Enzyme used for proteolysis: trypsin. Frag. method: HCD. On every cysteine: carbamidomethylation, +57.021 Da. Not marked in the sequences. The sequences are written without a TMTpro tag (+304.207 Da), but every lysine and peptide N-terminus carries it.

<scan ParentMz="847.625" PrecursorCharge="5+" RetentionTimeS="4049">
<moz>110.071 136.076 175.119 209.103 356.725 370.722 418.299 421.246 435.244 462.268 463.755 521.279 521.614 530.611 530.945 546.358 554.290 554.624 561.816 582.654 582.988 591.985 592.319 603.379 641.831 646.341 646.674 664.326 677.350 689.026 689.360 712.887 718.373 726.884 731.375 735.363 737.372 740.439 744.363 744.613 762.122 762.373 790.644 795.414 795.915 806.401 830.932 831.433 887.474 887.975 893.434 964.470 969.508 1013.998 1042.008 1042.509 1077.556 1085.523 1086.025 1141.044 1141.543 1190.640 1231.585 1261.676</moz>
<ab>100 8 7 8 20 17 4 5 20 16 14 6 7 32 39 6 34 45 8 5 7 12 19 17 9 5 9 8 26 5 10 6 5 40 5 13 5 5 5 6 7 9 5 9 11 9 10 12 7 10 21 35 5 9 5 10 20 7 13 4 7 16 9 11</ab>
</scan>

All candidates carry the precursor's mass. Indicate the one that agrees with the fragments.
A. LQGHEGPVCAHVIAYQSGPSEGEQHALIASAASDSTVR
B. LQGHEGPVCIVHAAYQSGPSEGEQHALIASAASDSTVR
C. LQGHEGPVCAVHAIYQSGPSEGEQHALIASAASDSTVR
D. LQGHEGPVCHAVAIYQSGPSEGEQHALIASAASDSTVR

C, peptide LQGHEGPVCAVHAIYQSGPSEGEQHALIASAASDSTVR.

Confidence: near certain, 99%
Peak assignments:
| m/z | ion |
|---|---|
| 175.119 | y_1+ |
| 462.268 | y_4+ |
| 664.326 | y_6+ |
| 735.363 | y_7+ |
| 806.401 | y_8+ |
| 893.434 | y_9+ |
| 964.470 | y_10+ |
| 1077.556 | y_11+ |
| 1190.640 | y_12+ |
| 1261.676 | y_13+ |
| 1042.008 | y_21++ |
| 1085.523 | y_22++ |
| 418.299 | b_1+ |
| 546.358 | b_2+ |
| 603.379 | b_3+ |
| 740.439 | b_4+ |
| 370.722 | b_4++ |
| 435.244 | b_5++ |
| 463.755 | b_6++ |
| 561.816 | b_8++ |
| 641.831 | b_9++ |
| 677.350 | b_10++ |
| 726.884 | b_11++ |
| 795.414 | b_12++ |
| 530.611 | b_12+++ |
| 830.932 | b_13++ |
| 554.290 | b_13+++ |
| 887.474 | b_14++ |
| 591.985 | b_14+++ |
| 646.341 | b_15+++ |
| 689.026 | b_16+++ |
| 1141.044 | y_23-NH3++ |
| 718.373 | b_11-NH3++ |
| 209.103 | int HA |
| 110.071 | H immonium |
| 136.076 | Y immonium |
| 530.945 | b_12+++ isotope |
| 554.624 | b_13+++ isotope |
| 592.319 | b_14+++ isotope |
| 646.674 | b_15+++ isotope |
| 689.360 | b_16+++ isotope |
| 795.915 | b_12++ isotope |
| 831.433 | b_13++ isotope |
| 887.975 | b_14++ isotope |
| 1042.509 | y_21++ isotope |
| 1086.025 | y_22++ isotope |
| 1141.543 | y_23-NH3++ isotope |